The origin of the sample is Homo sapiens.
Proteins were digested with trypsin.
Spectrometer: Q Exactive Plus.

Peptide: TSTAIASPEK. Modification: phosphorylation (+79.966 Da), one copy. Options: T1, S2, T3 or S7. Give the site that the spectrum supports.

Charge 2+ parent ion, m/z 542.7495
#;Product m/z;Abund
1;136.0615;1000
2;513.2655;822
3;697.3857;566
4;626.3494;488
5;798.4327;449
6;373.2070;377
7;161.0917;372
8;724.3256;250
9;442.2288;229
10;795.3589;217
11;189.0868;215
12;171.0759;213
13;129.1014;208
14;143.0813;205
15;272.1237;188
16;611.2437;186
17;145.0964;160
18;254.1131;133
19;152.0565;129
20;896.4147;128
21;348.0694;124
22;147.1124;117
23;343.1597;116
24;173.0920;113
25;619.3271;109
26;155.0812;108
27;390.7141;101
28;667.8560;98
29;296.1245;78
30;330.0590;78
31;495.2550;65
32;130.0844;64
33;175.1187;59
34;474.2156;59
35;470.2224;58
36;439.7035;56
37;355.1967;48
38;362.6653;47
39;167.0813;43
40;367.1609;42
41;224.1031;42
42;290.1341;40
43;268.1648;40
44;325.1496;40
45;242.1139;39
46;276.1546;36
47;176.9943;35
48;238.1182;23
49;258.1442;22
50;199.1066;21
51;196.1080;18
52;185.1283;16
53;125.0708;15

Position of the modification: S7. Written out: TSTAIAS[+79.9663]PEK. Putting the modification on S7 matches y5 at 611.2437, y6 at 724.3256 and y7 at 795.3589; putting it on T3 does not. The evidence from b2 at 189.0868, y6 at 724.3256 and y7 at 795.3589 fits S7 and not S2. Ion evidence (b2 at 189.0868, y6 at 724.3256 and y7 at 795.3589) fits S7, not T1.

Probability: 0.99
Fragment annotation:
ion	m/z
y1-H2O	129.1014
y1-NH3	130.0844
int TA-CO	145.0964
y1	147.1124
int TA-H2O	155.0812
a2	161.0917
b2-H2O	171.0759
int TA	173.0920
int AI	185.1283
b2	189.0868
y2-H2O	258.1442
b3-H2O	272.1237
y2	276.1546
b3	290.1341
b4-H2O	343.1597
y3-H2O	355.1967
y6++	362.6653
y3	373.2070
y8-H2O++	439.7035
y4-H3PO4	442.2288
y5-H3PO4	513.2655
y5	611.2437
y6-H3PO4	626.3494
y7-H3PO4	697.3857
y6	724.3256
y7	795.3589
y8-H3PO4	798.4327
y8	896.4147